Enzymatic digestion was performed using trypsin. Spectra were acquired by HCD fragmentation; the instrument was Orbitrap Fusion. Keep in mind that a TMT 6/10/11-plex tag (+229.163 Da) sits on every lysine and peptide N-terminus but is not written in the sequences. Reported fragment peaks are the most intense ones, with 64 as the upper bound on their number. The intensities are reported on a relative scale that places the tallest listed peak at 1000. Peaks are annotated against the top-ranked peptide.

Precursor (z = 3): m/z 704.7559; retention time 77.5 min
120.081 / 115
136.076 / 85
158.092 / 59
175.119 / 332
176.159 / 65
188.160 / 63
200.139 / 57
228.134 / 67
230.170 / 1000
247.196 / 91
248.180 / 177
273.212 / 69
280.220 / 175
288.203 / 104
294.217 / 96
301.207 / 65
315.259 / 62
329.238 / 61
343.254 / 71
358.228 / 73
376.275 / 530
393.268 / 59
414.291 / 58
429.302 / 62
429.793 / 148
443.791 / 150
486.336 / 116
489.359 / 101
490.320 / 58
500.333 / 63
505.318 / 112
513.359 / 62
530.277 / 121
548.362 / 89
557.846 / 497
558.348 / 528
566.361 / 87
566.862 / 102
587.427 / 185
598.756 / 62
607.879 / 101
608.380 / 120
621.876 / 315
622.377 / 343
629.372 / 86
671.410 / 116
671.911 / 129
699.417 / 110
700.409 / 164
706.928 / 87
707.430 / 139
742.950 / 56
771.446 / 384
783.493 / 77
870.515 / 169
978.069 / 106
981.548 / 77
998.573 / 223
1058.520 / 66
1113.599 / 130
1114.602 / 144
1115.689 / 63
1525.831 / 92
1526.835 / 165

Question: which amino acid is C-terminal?
That is arginine (R).

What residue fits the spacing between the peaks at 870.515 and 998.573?
Gap 128.058: glutamine (Q), residue mass 128.059.

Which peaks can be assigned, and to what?
158.092 = y1-NH3, 175.119 = y1, 230.170 = intact tag, 288.203 = y2, 294.217 = b1²⁺, 393.268 = b3²⁺, 443.791 = b4²⁺, 500.333 = b5²⁺, 557.846 = b6²⁺, 558.348 = b6²⁺ M+1, 587.427 = b1, 621.876 = b7²⁺, 622.377 = b7²⁺ M+1, 629.372 = y5, 671.410 = b8²⁺, 671.911 = b8²⁺ M+1, 700.409 = y6, 706.928 = b9²⁺, 707.430 = b9²⁺ M+1, 771.446 = y7, 870.515 = y8, 981.548 = y9-NH3, 998.573 = y9, 1113.599 = y10, 1114.602 = y10 M+1, 1525.831 = y14, 1526.835 = y14 M+1

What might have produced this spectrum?
KPTTIDQVAANLNIR (near certain)

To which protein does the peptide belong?
Protein suppressor 2 of zeste (Su(z)2, P25172), residues 1269 to 1283; the same sequence is also encoded elsewhere (other genes: 6).

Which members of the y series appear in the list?
y1, y2, y5, y6, y7, y8, y9, y10 and y14.

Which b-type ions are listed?
b1, b3, b4, b5, b6, b7, b8 and b9.